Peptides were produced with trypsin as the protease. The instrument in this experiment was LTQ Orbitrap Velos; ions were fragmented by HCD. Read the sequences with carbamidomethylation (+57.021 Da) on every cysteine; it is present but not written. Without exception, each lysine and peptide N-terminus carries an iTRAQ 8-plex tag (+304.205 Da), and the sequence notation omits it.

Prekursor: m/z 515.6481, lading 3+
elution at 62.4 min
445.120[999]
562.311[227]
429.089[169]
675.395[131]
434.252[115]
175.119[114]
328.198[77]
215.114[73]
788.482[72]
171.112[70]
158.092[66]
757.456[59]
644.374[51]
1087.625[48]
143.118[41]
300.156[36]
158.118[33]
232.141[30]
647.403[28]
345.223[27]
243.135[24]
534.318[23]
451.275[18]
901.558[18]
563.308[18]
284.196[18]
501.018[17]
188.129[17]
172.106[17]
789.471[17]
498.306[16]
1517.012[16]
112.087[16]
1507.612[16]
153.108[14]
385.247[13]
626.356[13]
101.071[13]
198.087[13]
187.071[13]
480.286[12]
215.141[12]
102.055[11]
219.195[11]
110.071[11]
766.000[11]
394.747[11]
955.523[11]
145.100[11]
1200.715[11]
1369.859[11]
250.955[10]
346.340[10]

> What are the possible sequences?
EQLILEGLLGR
Conf.: 99%

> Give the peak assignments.
101.071 [imm. Q], 102.055 [imm. E], 112.087 [imm. R-NH3], 143.118 [int(GL-CO)], 158.092 [y1-NH3], 171.112 [int(GL)], 175.119 [y1], 187.071 [int(EG)], 215.114 [y2-NH3], 215.141 [int(LE-CO)], 232.141 [y2], 243.135 [int(LE)], 284.196 [int(GLL)], 300.156 [int(LEG)], 328.198 [y3-NH3], 345.223 [y3], 434.252 [b1], 498.306 [y5-NH3], 534.318 [a2], 562.311 [b2], 563.308 [b2 isotope], 626.356 [y6-H2O], 644.374 [y6], 647.403 [a3], 675.395 [b3], 757.456 [y7], 788.482 [b4], 901.558 [b5], 1087.625 [b7], 1200.715 [b8]

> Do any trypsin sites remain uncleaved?
No.

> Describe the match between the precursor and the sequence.
The m/z should be 515.6486 in theory, so the error is -1.0 ppm.